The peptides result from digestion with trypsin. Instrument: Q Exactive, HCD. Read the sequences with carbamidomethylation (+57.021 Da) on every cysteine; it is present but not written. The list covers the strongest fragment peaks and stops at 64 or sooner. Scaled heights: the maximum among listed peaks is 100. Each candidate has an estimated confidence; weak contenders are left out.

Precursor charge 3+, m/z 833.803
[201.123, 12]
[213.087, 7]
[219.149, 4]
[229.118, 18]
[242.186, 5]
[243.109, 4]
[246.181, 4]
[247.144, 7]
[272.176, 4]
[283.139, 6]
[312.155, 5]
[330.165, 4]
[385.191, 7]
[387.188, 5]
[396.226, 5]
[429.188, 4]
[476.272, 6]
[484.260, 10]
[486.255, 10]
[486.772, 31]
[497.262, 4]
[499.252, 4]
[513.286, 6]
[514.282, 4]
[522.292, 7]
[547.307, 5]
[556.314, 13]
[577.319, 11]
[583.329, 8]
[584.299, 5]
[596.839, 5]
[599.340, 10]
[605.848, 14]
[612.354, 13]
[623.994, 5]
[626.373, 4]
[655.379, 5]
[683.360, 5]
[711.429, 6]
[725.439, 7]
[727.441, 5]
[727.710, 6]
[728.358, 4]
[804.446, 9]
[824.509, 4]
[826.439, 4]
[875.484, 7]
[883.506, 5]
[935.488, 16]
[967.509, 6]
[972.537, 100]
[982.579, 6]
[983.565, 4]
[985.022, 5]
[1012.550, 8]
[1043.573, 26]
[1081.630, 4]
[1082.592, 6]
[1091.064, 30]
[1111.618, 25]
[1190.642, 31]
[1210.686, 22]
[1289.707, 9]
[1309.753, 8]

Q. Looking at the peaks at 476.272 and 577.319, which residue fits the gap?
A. Measured gap 101.047 versus residue mass 101.048: a match to threonine (T).

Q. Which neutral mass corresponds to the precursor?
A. 2498.387 Da; that is (m/z − 1.00728) times 3.

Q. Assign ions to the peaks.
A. 201.123 = a2; 219.149 = internal-VF-CO; 229.118 = b2; 242.186 = internal-LK; 246.181 = y2; 247.144 = internal-VF; 283.139 = internal-PAN; 312.155 = b3-H2O; 330.165 = b3; 385.191 = internal-PGMV; 387.188 = b4; 396.226 = internal-PANI; 476.272 = y4; 484.260 = internal-PGMVV; 486.255 = b5; 486.772 = y9²⁺; 513.286 = y10-H2O²⁺; 522.292 = y10²⁺; 547.307 = b11-H2O²⁺; 556.314 = b11²⁺; 577.319 = y5; 583.329 = internal-PGMVVV; 596.839 = b12-H2O²⁺; 599.340 = b6; 605.848 = b12²⁺; 655.379 = b13²⁺; 727.441 = b7; 804.446 = y7; 875.484 = y8; 972.537 = y9; 1012.550 = b10; 1043.573 = y10; 1111.618 = b11; 1190.642 = y11; 1210.686 = b12; 1289.707 = y12; 1309.753 = b13

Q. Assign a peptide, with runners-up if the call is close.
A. VETGVLKPGMVVVFAPANITTEVK (0.99)

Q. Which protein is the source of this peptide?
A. Elongation factor 1-alpha (PSYICH_LOCUS4170, A0A9P0CKU5), residues 267 to 290.

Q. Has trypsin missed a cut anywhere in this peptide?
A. Zero.